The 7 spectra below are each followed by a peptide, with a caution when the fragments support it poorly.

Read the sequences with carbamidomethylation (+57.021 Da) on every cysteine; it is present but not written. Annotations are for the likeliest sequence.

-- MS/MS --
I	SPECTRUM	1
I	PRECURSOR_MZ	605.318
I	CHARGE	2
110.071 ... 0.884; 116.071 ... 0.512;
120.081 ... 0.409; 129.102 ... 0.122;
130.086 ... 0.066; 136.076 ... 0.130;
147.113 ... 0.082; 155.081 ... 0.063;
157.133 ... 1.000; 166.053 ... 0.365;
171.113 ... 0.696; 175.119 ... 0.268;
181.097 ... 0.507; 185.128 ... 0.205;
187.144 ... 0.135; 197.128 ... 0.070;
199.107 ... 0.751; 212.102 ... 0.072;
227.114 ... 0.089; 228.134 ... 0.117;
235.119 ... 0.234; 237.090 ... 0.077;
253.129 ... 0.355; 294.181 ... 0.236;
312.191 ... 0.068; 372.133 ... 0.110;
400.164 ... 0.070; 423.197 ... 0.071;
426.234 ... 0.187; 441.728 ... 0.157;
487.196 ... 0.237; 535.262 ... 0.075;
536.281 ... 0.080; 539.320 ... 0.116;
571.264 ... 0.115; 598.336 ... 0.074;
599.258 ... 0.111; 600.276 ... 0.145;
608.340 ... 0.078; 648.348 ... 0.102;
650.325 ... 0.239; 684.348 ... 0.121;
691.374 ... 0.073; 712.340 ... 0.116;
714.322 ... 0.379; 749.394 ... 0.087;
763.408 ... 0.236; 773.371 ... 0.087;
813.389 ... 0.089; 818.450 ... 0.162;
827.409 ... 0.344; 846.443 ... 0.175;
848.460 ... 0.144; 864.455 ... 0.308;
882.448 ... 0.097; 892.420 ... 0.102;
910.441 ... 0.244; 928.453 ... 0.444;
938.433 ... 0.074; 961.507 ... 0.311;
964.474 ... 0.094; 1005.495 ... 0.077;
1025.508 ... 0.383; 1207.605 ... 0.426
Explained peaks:
y1 +P 116.071
y2 +H 253.129
y3 +M(ox) 400.164
y4 +S 487.196
y5 +L 600.276
y6 +N 714.322
y7 +I 827.409
y8 +T 928.453
y9 +P 1025.508
b2 +AL 185.128
y2-H2O 235.119
y4-CH4SO 423.197
y5-CH4SO 536.281
y6-CH4SO 650.325
y7-CH4SO 763.408
y8-CH4SO 864.455
y8-H2O 910.441
y9-CH4SO 961.507
a2 157.133
int(LPT-H2O) 294.181
int(LPT) 312.191
int(SM(ox)H) 372.133
int(PTIN) 426.234
int(PTINL) 539.320
immonium H 110.071
ID: ALPTINLSM(ox)HP
Conf.: very strong, 99%
Calculated monoisotopic mass: 1208.6223 Da
Order taken from the database: A1-L2

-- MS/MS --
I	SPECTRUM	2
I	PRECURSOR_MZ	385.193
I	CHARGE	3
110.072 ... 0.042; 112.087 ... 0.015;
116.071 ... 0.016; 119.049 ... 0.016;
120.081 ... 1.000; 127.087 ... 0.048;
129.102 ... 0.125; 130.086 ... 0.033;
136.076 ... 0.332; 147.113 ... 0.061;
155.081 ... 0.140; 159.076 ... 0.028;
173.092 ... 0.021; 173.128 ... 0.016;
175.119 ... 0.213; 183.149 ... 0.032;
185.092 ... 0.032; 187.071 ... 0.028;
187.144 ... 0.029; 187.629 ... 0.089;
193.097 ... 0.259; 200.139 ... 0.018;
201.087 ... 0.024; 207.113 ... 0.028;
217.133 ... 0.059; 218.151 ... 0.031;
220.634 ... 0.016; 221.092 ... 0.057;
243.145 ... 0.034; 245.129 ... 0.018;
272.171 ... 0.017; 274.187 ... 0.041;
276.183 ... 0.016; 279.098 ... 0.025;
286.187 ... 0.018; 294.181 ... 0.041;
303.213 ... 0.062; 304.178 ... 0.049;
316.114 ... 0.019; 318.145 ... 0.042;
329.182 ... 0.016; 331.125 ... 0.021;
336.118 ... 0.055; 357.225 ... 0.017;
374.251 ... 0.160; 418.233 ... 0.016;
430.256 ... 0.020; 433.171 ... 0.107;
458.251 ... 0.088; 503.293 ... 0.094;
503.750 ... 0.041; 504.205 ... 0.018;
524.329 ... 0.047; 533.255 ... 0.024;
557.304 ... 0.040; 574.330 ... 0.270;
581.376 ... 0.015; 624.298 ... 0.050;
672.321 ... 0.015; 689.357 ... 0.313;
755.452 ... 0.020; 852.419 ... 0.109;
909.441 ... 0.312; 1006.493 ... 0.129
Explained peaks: no assignments
ID: unassigned

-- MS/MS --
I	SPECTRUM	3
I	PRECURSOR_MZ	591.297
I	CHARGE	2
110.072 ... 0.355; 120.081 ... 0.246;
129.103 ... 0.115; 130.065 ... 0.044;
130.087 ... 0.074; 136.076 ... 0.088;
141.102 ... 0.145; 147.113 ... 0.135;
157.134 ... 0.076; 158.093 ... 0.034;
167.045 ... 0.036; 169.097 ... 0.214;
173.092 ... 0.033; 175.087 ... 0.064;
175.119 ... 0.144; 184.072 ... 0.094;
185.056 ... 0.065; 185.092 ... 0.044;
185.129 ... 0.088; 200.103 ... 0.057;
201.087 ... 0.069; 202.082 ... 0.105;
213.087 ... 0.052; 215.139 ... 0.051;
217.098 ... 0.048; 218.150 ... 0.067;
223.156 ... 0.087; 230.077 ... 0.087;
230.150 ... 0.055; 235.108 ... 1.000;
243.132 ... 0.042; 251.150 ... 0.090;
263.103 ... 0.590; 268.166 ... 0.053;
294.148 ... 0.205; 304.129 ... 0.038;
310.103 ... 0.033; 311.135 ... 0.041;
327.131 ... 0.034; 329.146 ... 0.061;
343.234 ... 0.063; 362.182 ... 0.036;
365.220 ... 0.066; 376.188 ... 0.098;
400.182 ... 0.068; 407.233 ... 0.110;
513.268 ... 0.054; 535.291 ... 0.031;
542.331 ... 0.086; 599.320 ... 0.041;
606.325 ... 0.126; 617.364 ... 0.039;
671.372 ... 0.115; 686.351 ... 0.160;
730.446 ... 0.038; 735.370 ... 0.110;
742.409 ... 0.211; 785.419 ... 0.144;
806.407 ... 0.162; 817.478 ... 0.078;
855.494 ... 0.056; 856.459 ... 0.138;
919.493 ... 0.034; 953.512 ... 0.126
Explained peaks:
y1 +K 147.113
y2 +M(ox) 294.148
y3 +I 407.233
y4 +Q 535.291
y5 +A 606.325
y6 +E 735.370
y7 +A 806.407
y8 +L 919.493
b2 +DF 263.103
b3 +L 376.188
y1-H2O 129.103
y1-NH3 130.087
y2-CH4SO 230.150
y3-CH4SO 343.234
y5-CH4SO 542.331
y6-CH4SO 671.372
y7-CH4SO 742.409
y8-CH4SO 855.494
a2 235.108
int(LA-CO) 157.134
int(AE-CO) 173.092
int(LA) 185.129
int(AQ) 200.103
int(AE) 201.087
int(EAQ-H2O) 311.135
int(EAQ) 329.146
int(AEAQ) 400.182
immonium F 120.081
ID: DFLAEAQIM(ox)K
Conf.: very strong, 99%
Calculated monoisotopic mass: 1180.5798 Da
Order taken from the database: D1-F2

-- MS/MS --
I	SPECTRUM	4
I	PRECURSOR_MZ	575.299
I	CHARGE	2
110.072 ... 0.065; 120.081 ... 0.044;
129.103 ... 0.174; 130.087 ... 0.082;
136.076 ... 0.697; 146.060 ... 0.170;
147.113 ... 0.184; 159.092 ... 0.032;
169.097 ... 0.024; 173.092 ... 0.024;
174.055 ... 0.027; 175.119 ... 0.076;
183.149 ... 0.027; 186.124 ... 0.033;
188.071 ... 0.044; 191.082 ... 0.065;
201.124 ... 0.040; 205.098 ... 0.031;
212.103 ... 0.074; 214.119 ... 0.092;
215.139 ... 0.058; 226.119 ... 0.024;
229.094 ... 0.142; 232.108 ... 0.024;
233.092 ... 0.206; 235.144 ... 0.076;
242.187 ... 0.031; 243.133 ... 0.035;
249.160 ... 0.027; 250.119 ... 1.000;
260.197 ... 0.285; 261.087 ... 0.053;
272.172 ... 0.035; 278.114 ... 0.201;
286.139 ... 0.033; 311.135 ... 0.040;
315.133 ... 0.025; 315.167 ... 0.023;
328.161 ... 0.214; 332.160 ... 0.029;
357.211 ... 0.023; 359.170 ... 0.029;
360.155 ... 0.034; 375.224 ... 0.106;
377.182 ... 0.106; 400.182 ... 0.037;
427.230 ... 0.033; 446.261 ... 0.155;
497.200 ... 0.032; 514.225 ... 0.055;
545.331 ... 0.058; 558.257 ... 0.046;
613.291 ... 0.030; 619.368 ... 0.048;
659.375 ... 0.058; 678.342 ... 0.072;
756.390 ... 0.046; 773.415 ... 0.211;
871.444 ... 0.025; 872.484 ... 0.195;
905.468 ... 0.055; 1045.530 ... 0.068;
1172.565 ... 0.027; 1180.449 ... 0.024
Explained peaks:
y1 +K 147.113
y2 +L 260.197
y3 +D 375.224
y4 +A 446.261
y5 +V 545.331
y6 +N 659.375
y7 +N 773.415
y8 +V 872.484
b2 +NY 278.114
b3 +V 377.182
y1-H2O 129.103
y1-NH3 130.087
y2-H2O 242.187
y3-H2O 357.211
y7-NH3 756.390
b2-NH3 261.087
b3-H2O 359.170
b3-NH3 360.155
a2 250.119
int(VN-CO) 186.124
int(VN) 214.119
int(NN) 229.094
int(VAD) 286.139
int(VNN) 328.161
int(NVAD) 400.182
int(VNNV) 427.230
immonium Y 136.076
ID: NYVNNVADLK
Conf.: very strong, 99%
Calculated monoisotopic mass: 1148.5826 Da
Order taken from the database: N1-Y2

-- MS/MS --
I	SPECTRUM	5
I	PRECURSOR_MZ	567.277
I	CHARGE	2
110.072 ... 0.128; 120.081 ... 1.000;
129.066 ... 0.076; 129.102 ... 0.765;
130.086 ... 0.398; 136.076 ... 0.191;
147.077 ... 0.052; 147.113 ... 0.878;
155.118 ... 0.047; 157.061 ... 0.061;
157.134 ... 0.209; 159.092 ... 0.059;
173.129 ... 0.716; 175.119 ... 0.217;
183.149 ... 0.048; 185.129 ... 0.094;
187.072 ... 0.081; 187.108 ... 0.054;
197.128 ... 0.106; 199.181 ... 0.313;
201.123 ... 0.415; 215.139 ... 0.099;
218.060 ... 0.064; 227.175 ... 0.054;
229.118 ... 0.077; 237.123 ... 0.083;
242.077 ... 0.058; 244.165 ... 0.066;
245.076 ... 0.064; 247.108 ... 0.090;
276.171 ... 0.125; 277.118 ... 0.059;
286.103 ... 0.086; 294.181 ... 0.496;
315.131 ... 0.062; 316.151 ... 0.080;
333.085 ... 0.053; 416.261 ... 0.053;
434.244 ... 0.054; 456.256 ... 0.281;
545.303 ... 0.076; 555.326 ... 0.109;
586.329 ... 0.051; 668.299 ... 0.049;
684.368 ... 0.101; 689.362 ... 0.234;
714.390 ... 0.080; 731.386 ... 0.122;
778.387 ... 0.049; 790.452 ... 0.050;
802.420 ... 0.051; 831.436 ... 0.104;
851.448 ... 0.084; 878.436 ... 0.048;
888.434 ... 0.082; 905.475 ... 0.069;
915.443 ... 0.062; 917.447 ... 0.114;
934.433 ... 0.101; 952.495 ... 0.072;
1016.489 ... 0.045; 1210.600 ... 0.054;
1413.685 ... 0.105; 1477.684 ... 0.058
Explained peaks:
y1 +K 147.113
y3 +WT 434.244
y6 +PSA 689.362
b2 +SL 201.123
b3 +D 316.151
y1-H2O 129.102
y1-NH3 130.086
a2 173.129
immonium W 159.092
ID: SLDEPSAWTK
Conf.: very strong, 99%
Calculated monoisotopic mass: 1132.5401 Da
Order taken from the database: S1-L2, P5-A7, W8-T9

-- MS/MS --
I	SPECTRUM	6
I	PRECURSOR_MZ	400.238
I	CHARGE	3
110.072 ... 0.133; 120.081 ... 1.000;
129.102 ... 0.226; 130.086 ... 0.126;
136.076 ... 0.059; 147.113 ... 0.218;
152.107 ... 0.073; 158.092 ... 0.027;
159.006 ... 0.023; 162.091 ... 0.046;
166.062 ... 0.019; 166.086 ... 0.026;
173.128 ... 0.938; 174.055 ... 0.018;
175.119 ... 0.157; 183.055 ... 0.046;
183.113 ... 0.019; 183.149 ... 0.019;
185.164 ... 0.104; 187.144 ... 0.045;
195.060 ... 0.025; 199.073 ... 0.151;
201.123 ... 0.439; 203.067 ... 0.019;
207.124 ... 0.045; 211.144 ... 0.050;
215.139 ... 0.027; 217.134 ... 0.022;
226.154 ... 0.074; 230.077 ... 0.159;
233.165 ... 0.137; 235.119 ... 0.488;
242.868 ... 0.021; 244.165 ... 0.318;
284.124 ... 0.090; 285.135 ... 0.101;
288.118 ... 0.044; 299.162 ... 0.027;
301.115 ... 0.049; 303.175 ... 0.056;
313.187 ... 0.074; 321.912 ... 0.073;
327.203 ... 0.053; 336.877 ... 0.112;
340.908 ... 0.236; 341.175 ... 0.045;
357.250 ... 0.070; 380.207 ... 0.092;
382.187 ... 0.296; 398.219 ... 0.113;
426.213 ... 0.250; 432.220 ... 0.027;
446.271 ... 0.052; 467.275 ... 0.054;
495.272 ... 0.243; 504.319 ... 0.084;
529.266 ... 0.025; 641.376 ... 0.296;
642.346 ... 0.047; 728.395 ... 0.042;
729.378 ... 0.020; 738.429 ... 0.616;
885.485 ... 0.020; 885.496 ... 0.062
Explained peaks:
y1 +K 147.113
y2 +P 244.165
y3 +L 357.250
y4 +F 504.319
y5 +H 641.376
y6 +P 738.429
y7 +F 885.496
b2 +IS 201.123
y1-H2O 129.102
y1-NH3 130.086
y2-H2O 226.154
b2-H2O 183.113
a2 173.128
int(LP-CO) 183.149
int(PH-CO) 207.124
int(LP) 211.144
int(PH) 235.119
int(HF) 285.135
int(FPH) 382.187
int(HFL) 398.219
int(LFPH) 495.272
immonium H 110.072
immonium F 120.081
ID: ISLFPHFLPK
Conf.: very strong, 99%
Calculated monoisotopic mass: 1197.6910 Da
Order taken from the database: I1-S2

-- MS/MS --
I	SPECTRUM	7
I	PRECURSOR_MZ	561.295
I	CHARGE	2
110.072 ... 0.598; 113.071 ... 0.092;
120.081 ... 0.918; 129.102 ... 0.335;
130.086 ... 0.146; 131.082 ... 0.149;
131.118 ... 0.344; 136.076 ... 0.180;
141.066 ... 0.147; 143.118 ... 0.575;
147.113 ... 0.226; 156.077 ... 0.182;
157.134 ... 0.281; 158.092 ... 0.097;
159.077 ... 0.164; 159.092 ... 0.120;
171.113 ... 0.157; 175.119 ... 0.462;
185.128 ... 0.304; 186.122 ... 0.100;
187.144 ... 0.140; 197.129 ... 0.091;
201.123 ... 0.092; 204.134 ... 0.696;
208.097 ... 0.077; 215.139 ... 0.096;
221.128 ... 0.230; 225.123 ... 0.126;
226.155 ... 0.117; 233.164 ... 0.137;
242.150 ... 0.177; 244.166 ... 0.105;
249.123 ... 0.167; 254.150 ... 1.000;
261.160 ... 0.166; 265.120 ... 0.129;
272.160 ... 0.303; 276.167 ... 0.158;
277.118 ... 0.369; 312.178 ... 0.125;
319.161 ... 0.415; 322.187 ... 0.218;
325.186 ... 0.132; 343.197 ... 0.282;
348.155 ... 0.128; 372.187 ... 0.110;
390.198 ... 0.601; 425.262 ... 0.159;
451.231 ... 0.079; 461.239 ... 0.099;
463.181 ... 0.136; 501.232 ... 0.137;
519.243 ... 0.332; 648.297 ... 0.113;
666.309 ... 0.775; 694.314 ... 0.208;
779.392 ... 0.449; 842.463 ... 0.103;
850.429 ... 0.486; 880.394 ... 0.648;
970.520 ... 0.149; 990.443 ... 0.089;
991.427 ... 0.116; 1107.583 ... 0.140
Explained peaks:
y1 +K 147.113
y2 +G 204.134
y3 +D 319.161
y4 +A 390.198
y5 +E 519.243
y6 +F 666.309
y7 +I 779.392
y8 +A 850.429
b2 +GT 159.077
b3 +I 272.160
b4 +A 343.197
y1-H2O 129.102
y1-NH3 130.086
y2-H2O 186.122
y4-H2O 372.187
y5-H2O 501.232
y6-H2O 648.297
b2-H2O 141.066
b3-H2O 254.150
b4-H2O 325.186
a2 131.082
a3 244.166
int(IA-CO) 157.134
int(IA) 185.128
int(TI-CO) 187.144
int(TI-H2O) 197.129
int(TI) 215.139
int(IF-CO) 233.164
int(FE-CO) 249.123
int(IF) 261.160
int(FE) 277.118
int(FEA) 348.155
int(AIFE) 461.239
int(FEAD) 463.181
immonium F 120.081
ID: GTIAIFEADGK
Conf.: very strong, 99%
Calculated monoisotopic mass: 1120.5764 Da
Order taken from the database: G1-T2

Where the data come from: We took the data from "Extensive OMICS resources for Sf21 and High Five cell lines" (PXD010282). Species listed for the study: Spodoptera frugiperda and Trichoplusia ni. Digest: trypsin. Fragments with a clear isotope pattern were recalculated as singly charged ions.